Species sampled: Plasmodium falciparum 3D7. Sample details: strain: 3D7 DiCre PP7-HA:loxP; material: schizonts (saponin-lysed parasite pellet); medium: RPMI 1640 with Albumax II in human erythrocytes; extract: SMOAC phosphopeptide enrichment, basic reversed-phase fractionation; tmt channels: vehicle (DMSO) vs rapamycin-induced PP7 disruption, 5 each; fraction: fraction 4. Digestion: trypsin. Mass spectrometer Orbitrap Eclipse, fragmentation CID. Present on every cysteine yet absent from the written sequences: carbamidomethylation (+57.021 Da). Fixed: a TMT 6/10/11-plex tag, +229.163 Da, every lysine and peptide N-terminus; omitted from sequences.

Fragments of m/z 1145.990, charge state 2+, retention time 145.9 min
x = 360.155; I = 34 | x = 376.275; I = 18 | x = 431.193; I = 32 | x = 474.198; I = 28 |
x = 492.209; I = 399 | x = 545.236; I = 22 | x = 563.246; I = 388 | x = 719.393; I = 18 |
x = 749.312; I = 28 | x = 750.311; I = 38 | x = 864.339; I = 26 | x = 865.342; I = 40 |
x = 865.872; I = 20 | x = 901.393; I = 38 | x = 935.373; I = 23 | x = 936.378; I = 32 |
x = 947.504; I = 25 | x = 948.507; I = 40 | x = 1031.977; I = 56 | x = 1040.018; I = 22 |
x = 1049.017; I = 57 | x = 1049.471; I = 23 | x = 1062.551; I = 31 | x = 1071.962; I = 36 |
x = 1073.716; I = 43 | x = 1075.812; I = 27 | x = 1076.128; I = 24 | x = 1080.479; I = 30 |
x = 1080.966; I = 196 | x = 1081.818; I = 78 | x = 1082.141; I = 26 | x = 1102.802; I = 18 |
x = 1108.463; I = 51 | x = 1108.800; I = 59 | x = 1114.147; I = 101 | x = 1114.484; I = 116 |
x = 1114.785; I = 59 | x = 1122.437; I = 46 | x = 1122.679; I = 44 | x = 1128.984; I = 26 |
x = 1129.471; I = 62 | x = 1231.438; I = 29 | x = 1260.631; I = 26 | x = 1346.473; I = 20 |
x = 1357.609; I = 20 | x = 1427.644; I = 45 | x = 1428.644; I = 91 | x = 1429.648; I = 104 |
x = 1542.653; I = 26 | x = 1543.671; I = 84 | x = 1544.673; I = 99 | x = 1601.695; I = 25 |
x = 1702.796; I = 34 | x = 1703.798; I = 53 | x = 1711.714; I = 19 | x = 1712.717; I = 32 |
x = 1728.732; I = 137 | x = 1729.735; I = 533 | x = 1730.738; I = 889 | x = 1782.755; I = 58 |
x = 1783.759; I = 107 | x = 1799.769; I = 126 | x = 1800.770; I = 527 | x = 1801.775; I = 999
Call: LNFDDLNT(ph)NADGEAPDFN [good, 90%]
Chemical formula: C92[13C]4H141N23[15N]O39P; Calculated monoisotopic mass: 2289.9630 Da; Bonds covered: 7 of 17; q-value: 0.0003; Organism: Plasmodium falciparum; Precursor neutral mass: 2289.965 Da; Residues whose order the peaks leave open: L1-D4, D5-L6, N7-N9, G12-E13, P15-N18
Ions assigned: 492.209: y4, 563.246: y5 +A, 749.312: y7 +GE, 864.339: y8 +D, 935.373: y9 +A, 719.393: b4, 947.504: b6 +DL, 1427.644: b10, 1728.732: b13 +DGE, 1799.769: b14 +A, 474.198: y4-H2O, 545.236: y5-H2O, 1711.714: b13-NH3, 1782.755: b14-NH3, 360.155: PDF internal, 431.193: APDF internal, 1712.717: b13-NH3 iso1, 1783.759: b14-NH3 iso1